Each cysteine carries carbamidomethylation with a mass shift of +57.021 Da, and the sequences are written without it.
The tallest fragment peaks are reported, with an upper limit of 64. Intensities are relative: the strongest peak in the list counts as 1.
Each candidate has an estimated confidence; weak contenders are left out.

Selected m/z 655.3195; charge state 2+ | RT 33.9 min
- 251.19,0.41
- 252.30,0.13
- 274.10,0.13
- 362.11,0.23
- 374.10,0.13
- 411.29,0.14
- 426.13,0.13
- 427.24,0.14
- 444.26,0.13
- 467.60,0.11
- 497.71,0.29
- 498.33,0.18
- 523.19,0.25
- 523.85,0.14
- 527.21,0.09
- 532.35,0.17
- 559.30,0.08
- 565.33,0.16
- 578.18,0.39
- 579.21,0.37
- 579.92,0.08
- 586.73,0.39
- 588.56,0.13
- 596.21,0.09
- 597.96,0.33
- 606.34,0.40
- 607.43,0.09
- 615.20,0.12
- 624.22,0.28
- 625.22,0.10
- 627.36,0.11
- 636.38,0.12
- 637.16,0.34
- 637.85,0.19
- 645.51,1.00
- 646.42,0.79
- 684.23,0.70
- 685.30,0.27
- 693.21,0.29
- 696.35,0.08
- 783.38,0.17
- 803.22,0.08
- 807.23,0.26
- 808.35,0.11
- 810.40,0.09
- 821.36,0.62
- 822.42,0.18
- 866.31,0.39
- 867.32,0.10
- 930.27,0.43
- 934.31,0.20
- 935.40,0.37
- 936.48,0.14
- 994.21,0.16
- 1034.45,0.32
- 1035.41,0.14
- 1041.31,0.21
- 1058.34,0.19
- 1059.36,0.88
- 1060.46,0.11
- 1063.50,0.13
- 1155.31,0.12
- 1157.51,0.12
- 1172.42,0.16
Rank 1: HLEFSHDQYK(+6)
Estimated probability: 99%
Runners-up: none in contention
Monoisotopic mass: 1308.6194 Da; Mass error: +3.8 ppm; Matched intensity: 28%; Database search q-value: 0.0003; From protein: N-acetylneuraminate-9-phosphate synthase (Nans, Q99J77); Protein positions: 87-96; Taxon: Mus musculus; Precursor neutral mass: 1308.624 Da; Order not fixed by the main ion series: none
Marked peaks: y8 (1059.36) | y7 (930.27) | b2 (251.19) | y9²⁺ (586.73) | b7 (866.31) | b3-H2O (362.11) | y6 (783.38) | b8 (994.21) | y9 (1172.42) | y3-NH3 (427.24) | y3-H2O (426.13) | y3 (444.26) | b9 (1157.51) | y8 iso1 (1060.46) | b7 iso1 (867.32) | b5-H2O (596.21) | b4 (527.21) | y4 (559.30) | y5 (696.35)

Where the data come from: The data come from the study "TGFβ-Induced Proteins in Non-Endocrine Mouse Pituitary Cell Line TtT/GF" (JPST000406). Species sampled: Mus musculus. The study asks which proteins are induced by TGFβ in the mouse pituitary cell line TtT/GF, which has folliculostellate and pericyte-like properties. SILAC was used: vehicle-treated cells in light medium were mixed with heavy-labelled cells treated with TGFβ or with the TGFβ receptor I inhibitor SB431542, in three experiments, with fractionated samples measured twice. Sample conditions: strain: TtT/GF; material: cultured cells; silac mix: vehicle (light) and SB431542 TGFβ receptor I inhibitor (heavy); fraction: fraction 11. Proteins were digested with trypsin. Mass spectrometer used: LTQ Orbitrap. Low-resolution MS/MS; allow 0.5 m/z on fragment masses.